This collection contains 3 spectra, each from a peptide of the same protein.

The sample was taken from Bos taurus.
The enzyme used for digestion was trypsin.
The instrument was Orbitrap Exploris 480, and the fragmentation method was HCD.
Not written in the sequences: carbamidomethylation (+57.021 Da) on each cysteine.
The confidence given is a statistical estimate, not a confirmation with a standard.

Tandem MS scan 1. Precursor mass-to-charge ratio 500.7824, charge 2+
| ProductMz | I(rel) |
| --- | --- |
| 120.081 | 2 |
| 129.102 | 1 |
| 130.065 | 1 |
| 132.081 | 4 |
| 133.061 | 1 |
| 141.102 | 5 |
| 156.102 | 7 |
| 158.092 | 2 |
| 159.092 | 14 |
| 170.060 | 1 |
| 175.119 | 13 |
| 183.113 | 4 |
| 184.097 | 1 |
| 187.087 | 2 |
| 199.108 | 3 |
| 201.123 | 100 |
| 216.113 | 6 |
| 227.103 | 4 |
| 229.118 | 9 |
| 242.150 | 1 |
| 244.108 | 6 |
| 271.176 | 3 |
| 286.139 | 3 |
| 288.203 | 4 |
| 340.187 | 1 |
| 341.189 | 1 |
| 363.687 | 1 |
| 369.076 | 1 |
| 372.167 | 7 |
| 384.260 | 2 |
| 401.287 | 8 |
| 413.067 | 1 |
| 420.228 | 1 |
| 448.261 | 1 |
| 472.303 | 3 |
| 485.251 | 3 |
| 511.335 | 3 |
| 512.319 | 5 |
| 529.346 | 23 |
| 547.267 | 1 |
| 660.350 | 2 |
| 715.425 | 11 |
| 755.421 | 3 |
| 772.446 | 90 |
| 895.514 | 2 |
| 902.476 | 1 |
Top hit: DIGWQLLR
Assignment confidence: 99%
Fragment ions: y1-NH3 at 158.092, imm(W) at 159.092, y1 at 175.119, a2 at 201.123, GW-CO internal at 216.113, b2 at 229.118, QL internal at 242.150, GW internal at 244.108, y2-NH3 at 271.176, b3 at 286.139, y2 at 288.203, GWQ internal at 372.167, y3-NH3 at 384.260, y3 at 401.287, IGWQ internal at 485.251, y4-H2O at 511.335, y4-NH3 at 512.319, y4 at 529.346, y5 at 715.425, y6-NH3 at 755.421, y6 at 772.446

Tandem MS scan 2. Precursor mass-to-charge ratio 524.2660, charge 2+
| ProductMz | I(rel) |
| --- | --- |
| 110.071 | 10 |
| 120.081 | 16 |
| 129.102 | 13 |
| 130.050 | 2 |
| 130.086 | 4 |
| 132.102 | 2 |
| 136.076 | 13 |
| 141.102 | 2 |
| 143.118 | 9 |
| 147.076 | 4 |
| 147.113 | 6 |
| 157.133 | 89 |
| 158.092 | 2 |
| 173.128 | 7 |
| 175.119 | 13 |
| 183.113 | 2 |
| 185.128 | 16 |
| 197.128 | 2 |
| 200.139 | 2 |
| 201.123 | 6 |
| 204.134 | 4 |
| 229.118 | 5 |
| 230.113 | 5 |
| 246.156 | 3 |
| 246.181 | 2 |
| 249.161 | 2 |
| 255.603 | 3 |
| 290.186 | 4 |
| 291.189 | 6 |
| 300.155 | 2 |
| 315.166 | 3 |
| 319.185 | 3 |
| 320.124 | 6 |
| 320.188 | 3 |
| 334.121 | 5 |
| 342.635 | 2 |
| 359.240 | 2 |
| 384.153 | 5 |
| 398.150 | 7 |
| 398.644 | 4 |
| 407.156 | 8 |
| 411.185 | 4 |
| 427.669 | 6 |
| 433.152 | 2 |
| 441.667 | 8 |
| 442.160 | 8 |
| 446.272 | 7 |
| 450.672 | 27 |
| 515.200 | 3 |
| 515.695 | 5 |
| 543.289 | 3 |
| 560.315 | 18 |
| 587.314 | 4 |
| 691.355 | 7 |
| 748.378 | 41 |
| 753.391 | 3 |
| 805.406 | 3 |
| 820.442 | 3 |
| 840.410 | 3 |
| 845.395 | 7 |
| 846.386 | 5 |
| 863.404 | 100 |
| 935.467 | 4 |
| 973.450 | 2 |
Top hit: AIDGMNSIAR
Assignment confidence: 99%
Fragment ions: a2 at 157.133, y1-NH3 at 158.092, SI-CO internal at 173.128, y1 at 175.119, SI-H2O internal at 183.113, b2 at 185.128, SI internal at 201.123, ID internal at 229.118, y2 at 246.156, b3 at 300.155, NSI internal at 315.166, y3 at 359.240, y4 at 446.272, y5-NH3 at 543.289, y5 at 560.315, y6 at 691.355, y7 at 748.378, y8-H2O at 845.395, y8 at 863.404

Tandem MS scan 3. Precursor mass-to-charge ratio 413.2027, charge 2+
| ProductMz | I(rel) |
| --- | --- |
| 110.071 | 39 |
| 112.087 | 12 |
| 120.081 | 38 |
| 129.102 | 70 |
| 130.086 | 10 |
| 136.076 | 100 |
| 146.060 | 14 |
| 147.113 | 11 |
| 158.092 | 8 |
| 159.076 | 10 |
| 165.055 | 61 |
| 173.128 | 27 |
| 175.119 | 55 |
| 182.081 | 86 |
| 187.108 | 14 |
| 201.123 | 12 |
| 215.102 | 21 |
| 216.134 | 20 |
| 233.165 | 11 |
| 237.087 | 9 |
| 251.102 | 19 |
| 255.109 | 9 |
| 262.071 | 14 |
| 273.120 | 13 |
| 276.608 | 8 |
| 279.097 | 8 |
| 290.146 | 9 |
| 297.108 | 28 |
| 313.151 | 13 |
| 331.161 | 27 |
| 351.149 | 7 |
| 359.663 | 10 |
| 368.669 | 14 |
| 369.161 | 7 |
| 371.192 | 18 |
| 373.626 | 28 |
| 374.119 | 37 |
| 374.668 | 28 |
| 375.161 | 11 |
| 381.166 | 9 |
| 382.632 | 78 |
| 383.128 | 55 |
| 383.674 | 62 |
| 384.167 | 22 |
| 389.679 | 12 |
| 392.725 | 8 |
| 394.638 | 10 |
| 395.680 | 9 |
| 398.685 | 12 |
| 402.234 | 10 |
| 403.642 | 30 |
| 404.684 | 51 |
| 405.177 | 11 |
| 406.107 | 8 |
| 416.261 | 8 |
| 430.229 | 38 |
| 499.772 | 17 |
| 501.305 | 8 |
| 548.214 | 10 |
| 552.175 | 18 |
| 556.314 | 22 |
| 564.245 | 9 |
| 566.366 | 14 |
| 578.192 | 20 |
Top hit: SKDVVDY
Assignment confidence: 98%
Fragment ions: imm(Y) at 136.076, y1 at 182.081, b2 at 216.134, y2-H2O at 279.097, y2 at 297.108, b3-H2O at 313.151, b3 at 331.161, a4 at 402.234, b4 at 430.229

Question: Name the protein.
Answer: V-type proton ATPase subunit B, brain isoform (ATP6V1B2, P31408).

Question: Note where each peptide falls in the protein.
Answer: AIDGMNSIAR (176-185), SKDVVDY (216-222), DIGWQLLR (478-485).

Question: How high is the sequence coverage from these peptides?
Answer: 5% (25 of 511 residues).